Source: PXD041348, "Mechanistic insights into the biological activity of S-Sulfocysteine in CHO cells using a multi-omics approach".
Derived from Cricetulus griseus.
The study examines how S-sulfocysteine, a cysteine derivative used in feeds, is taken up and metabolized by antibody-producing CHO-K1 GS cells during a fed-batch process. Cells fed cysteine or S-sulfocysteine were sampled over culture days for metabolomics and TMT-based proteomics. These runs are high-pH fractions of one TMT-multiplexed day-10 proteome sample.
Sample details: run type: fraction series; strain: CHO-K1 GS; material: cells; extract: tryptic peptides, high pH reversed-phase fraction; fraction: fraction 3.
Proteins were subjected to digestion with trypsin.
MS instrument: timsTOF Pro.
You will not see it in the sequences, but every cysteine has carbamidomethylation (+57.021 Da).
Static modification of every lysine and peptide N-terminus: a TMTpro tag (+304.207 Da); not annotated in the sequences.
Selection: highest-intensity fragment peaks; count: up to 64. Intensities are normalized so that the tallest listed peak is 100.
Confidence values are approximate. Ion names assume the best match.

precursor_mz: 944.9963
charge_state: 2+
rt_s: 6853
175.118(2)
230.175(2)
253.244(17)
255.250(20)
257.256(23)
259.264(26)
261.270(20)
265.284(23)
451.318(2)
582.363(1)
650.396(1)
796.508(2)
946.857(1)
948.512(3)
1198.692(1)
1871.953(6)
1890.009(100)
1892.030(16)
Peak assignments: 451.32 y1 +K, 582.36 y2 +M, 796.51 y4 +TL
Best match: QMDNNWTLMK
Assignment confidence: 90%
Theoretical neutral mass: 1887.9832 Da
Precursor mass error: -2.7 ppm
Species: Cricetulus griseus
Observed mass: 1887.978 Da